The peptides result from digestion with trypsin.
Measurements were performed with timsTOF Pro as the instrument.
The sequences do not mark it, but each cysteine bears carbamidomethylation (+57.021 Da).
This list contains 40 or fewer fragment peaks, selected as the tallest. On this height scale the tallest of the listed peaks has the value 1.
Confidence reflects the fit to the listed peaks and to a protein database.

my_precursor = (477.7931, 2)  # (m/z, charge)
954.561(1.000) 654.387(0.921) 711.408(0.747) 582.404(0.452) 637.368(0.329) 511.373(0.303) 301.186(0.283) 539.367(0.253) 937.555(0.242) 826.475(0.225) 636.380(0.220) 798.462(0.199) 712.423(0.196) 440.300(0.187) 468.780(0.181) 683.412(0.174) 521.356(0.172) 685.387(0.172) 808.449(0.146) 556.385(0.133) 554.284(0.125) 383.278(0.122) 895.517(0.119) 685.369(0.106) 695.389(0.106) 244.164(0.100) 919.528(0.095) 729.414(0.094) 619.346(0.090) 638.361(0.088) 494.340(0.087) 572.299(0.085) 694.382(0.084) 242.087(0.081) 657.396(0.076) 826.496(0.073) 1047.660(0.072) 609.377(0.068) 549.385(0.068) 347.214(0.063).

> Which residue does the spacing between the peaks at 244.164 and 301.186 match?
The spacing comes out at 57.022. That corresponds to glycine (G), residue mass 57.021.

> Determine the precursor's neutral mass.
Result 953.572 Da; calc: (m/z − 1.00728) × 2.

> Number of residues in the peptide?
Residues: 9.

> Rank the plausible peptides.
RILGVDGPK (confident)

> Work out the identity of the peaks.
244.164 y2
301.186 y3
572.299 y6
685.387 y7
798.462 y8
383.278 b3
440.300 b4
539.367 b5
654.387 b6
711.408 b7
554.284 y6-H2O
521.356 b5-H2O
636.380 b6-H2O
637.368 b6-NH3
694.382 b7-NH3
511.373 a5
683.412 a7
468.780 parent-H2O++

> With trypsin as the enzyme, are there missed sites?
1 missed, following R1.